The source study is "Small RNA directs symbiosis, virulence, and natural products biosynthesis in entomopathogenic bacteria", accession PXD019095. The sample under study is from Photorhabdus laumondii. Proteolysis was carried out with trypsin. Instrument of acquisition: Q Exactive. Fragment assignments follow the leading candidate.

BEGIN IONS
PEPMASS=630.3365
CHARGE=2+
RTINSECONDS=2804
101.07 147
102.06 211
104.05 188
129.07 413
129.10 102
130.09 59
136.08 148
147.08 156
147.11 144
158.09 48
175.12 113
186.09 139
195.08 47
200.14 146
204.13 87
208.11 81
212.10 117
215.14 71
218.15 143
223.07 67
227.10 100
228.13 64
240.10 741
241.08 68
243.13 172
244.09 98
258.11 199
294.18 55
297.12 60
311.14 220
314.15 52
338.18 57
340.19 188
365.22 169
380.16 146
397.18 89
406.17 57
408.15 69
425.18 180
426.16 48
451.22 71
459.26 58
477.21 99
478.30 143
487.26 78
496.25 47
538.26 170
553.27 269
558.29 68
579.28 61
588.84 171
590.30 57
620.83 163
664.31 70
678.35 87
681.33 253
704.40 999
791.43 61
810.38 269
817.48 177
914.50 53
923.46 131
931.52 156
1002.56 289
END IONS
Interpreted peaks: 147.11 = y1 | 218.15 = y2 | 365.22 = y3 | 478.30 = y4 | 704.40 = y6 | 817.48 = y7 | 931.52 = y8 | 1002.56 = y9 | 258.11 = b2 | 129.10 = y1-H2O | 130.09 = y1-NH3 | 200.14 = y2-H2O | 914.50 = y8-NH3 | 240.10 = b2-H2O | 241.08 = b2-NH3 | 311.14 = b3-H2O | 425.18 = b4-H2O | 426.16 = b4-NH3 | 538.26 = b5-H2O | 102.06 = a1 | 158.09 = internal-AN-CO | 186.09 = internal-AN | 215.14 = internal-EL-CO | 227.10 = internal-PE | 228.13 = internal-NL | 243.13 = internal-EL | 314.15 = internal-QAN | 340.19 = internal-LPE | 487.26 = internal-PELF | 558.29 = internal-PELFA | 101.07 = immonium Q
Candidates:
1) EQANLPELFAK (0.99)
Elemental formula: C57H90N14O18; Theoretical neutral mass: 1258.6558 Da; Intensity explained: 59%; Bond coverage: 8 of 10; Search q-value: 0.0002; From protein: 5-carboxymethyl-2-hydroxymuconate Delta-isomerase (GPY51_03470, A0A6L9JGJ0); Organism: Photorhabdus laumondii